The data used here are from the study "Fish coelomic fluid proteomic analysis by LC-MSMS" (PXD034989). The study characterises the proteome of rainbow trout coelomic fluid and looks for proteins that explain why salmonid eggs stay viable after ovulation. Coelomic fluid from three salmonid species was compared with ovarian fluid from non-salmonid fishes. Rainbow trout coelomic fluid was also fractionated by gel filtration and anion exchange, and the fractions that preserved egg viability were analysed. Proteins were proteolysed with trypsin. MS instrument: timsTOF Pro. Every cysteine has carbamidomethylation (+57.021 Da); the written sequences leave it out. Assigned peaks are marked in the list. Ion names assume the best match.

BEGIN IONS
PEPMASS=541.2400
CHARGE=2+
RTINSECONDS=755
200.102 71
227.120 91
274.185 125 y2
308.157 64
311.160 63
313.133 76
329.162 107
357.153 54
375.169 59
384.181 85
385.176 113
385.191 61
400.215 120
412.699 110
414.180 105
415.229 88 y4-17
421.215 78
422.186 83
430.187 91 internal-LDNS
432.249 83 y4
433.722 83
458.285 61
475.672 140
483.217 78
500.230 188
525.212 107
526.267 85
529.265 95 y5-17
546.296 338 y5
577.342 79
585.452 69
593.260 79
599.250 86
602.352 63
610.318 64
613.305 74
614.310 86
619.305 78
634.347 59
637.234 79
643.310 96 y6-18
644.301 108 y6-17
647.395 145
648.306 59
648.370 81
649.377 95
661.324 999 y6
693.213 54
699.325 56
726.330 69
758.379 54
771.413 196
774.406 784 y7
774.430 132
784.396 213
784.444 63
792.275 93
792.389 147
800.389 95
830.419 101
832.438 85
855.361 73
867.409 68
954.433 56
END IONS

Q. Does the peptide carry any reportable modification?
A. Yep: oxidation on M2.

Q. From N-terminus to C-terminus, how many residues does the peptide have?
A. 9 amino acid residues.

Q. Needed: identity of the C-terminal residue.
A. Arginine (R).

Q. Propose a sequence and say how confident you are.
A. CM[Oxidation]LDNSAVR
ID confidence: 0.99